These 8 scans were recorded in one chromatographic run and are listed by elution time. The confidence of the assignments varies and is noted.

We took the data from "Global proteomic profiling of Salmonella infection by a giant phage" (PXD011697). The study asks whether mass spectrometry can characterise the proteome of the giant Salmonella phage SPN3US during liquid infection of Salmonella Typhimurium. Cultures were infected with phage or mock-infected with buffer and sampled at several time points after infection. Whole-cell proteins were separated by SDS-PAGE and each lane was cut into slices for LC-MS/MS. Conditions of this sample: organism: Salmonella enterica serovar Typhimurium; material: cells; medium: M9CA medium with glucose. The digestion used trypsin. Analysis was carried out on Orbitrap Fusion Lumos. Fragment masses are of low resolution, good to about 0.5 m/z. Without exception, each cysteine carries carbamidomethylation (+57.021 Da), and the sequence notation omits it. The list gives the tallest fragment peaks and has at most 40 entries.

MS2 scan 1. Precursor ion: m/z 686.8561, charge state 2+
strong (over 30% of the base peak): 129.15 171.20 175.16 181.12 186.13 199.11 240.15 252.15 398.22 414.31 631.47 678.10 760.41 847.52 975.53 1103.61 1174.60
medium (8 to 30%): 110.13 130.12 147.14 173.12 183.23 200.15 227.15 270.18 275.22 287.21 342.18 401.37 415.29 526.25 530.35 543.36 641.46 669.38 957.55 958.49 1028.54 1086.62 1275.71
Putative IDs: no peptide assigned

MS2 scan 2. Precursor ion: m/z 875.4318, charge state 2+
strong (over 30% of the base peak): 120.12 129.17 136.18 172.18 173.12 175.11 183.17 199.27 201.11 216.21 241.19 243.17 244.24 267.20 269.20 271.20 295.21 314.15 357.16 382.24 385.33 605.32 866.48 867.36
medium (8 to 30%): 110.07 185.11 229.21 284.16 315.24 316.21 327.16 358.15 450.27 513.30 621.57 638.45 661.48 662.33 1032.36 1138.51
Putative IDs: no reliable match

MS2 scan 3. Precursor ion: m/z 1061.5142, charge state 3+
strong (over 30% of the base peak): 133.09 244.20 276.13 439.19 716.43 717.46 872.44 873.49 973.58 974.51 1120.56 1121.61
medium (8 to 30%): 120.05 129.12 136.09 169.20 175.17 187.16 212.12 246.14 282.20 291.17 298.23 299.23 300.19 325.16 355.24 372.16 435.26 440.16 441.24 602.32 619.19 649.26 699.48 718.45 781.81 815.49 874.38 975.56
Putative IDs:
1. M(ox)QYPINEM(ox)FQTLQGEGYFTGVPAIFIR | 0.90
PTMs: oxidation on M1 and oxidation on M8 | Share of listed intensity explained: 46% | Residues whose order the peaks leave open: M1-Q2, P4-I5, N6-Y17, P22-I24, F25-I26
Matched peaks: 716.43 y6+, 439.19 b3+, 276.13 b2+, 872.44 y8+, 973.58 y9+, 1120.56 y10+, 120.05 imm F, 136.09 imm Y, 435.26 y3+, 440.16 b3+ M+1, 699.48 y6-NH3+ or b11-H2O++, 175.17 y1+, 325.16 b5++, 815.49 y7+, 602.32 y5-NH3+, 649.26 b5+

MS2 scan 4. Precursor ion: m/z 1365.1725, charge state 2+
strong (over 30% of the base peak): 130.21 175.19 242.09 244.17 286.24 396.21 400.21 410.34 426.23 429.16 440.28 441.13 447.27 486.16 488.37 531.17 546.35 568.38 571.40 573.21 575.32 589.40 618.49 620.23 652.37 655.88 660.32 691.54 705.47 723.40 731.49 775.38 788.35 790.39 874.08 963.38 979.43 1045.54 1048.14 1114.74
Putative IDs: none found

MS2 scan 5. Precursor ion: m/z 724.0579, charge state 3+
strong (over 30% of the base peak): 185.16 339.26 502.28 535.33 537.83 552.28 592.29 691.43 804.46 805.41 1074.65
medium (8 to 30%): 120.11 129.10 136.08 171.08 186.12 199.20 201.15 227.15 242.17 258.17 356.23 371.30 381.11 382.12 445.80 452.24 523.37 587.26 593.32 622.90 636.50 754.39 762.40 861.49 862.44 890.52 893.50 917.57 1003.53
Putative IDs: unidentified

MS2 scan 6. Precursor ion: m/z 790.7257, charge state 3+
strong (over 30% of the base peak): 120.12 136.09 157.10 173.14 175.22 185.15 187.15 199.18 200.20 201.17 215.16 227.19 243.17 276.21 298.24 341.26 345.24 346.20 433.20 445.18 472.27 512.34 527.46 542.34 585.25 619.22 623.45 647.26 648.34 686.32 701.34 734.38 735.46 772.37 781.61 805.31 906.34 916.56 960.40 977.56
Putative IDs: unknown

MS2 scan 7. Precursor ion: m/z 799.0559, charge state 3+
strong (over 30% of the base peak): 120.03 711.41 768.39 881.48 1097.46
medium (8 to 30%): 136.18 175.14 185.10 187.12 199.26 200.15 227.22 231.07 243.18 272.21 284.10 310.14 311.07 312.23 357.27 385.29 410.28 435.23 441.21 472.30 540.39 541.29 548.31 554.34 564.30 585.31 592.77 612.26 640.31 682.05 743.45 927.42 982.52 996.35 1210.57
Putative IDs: unassigned

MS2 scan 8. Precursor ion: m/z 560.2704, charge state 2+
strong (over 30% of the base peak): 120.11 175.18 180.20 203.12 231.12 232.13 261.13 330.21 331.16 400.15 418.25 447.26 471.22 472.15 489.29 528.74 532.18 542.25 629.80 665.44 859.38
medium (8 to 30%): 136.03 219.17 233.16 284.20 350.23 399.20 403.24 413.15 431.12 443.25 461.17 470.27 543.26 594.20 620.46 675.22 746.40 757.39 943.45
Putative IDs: no confident match